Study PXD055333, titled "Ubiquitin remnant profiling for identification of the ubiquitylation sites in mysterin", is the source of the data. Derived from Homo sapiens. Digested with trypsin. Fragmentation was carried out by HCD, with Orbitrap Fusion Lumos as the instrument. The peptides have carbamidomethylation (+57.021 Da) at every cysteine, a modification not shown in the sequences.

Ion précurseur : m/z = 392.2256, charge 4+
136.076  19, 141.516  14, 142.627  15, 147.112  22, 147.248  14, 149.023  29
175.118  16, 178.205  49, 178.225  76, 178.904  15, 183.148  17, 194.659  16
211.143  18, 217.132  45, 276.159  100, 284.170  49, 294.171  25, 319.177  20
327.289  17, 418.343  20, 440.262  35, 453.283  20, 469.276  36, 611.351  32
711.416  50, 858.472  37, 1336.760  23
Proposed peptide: TGK[GG]PLPFGTLGVHK (very likely, 90%)
Mods: a diglycine remnant of ubiquitin on K3
Precursor mass error: +0.5 ppm
Matched intensity: 29%
Bonds covered: 6 of 13
Protein match: DNA ligase 3 (LIG3, P49916)
Location: 568-581
Protein's organism: Homo sapiens
Neutral mass: 1564.873 Da
Annotation:
136.076  19 [unknown], 141.516  14 [unknown], 142.627  15 [unknown], 147.112  22 [y1], 147.248  14 [unknown], 149.023  29 [unknown]
175.118  16 [unknown], 178.205  49 [unknown], 178.225  76 [unknown], 178.904  15 [unknown], 183.148  17 [unknown], 194.659  16 [unknown]
211.143  18 [unknown], 217.132  45 [unknown], 276.159  100 [unknown], 284.170  49 [y2], 294.171  25 [unknown], 319.177  20 [unknown]
327.289  17 [unknown], 418.343  20 [unknown], 440.262  35 [y4], 453.283  20 [int(K[GG]PL)], 469.276  36 [unknown], 611.351  32 [b5]
711.416  50 [y7], 858.472  37 [y8], 1336.760  23 [unknown]